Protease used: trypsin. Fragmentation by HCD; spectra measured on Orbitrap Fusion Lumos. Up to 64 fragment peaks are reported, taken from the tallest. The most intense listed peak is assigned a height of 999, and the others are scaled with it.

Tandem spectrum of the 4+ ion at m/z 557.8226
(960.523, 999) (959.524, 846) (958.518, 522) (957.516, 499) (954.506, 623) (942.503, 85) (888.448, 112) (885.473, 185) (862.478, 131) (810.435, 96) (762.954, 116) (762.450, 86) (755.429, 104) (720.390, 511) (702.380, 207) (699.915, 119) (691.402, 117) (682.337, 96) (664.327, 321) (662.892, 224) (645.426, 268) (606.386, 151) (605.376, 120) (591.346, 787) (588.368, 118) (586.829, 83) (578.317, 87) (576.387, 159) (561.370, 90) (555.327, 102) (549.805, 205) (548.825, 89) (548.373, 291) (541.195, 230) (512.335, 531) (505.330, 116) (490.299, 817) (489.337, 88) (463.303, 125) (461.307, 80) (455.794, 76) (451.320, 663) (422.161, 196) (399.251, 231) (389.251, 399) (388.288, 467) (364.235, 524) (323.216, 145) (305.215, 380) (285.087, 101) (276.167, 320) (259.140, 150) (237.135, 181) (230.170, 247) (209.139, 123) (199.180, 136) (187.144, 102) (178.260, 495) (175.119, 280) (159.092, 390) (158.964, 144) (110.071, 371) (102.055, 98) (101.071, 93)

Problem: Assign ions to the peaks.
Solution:
175.119	y1 +R
276.167	y2 +T
389.251	y3 +L
490.299	y4 +T
591.346	y5 +T
720.390	y6 +E
364.235	b3 +LIH
463.303	b4 +V
512.335	b6(2+) +QK(tmtpro)
605.376	b7(2+) +W
259.140	y2-17
702.380	y6-18
888.448	y8-17
199.180	a2
101.071	Imm-Q
102.055	Imm-E
110.071	Imm-H
159.092	Imm-W
305.215	cleaved tag

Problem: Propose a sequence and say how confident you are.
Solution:
#1 LIHVQK(tmtpro)WNGQETTLTR - highly likely

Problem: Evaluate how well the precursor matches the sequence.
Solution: The error is +9.6 ppm, given a calculated m/z of 557.8172.

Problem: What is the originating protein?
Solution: Fatty acid-binding protein, heart (Fabp3, P11404), residues 92 to 107.

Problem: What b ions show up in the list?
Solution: b3, b4, b6 and b7.

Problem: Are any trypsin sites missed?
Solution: 1: after K6.